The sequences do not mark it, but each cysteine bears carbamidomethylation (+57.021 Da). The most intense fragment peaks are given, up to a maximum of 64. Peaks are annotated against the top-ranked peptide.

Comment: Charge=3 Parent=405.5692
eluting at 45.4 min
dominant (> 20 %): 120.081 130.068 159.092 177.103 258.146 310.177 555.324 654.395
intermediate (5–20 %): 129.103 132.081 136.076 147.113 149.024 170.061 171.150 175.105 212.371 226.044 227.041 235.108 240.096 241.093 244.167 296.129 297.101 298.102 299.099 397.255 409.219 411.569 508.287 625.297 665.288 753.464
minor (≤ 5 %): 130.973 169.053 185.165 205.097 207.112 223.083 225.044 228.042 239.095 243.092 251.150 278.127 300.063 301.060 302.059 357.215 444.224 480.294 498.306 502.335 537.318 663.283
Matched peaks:
m/z 147.113: y1+
m/z 397.255: y3+
m/z 498.306: y4+
m/z 555.324: y5+
m/z 654.395: y6+
m/z 753.464: y7+
m/z 205.097: b2+
m/z 129.103: y1-H2O+
m/z 480.294: y4-H2O+
m/z 537.318: y5-H2O+
m/z 444.224: b5-H2O+
m/z 177.103: a2+
m/z 207.112: int(FS-CO)
m/z 235.108: int(FS)
m/z 251.150: int(HL)
m/z 258.146: int(SGL)
m/z 357.215: int(SGLV)
m/z 409.219: int(GTHL)
m/z 120.081: F immonium
Best hit: GFSGLVVGTHLK - high
Mods: none | Molecular formula: C56H91N15O15 | Calculated mass: 1213.6819 Da | Explained intensity: 51% | Bond coverage: 7 of 11 | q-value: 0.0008 | Protein: RNA methyltransferase, TrmH family (BruAb1_0146, Q57FM6) | Location: 213-224 | Order not shown by the fragments: G1-F2, S3-L5, H10-L11

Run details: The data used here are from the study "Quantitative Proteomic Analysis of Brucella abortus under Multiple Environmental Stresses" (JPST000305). Organism: Brucella abortus. Protein cleavage by trypsin. Tandem mass spectra were obtained on Q Exactive.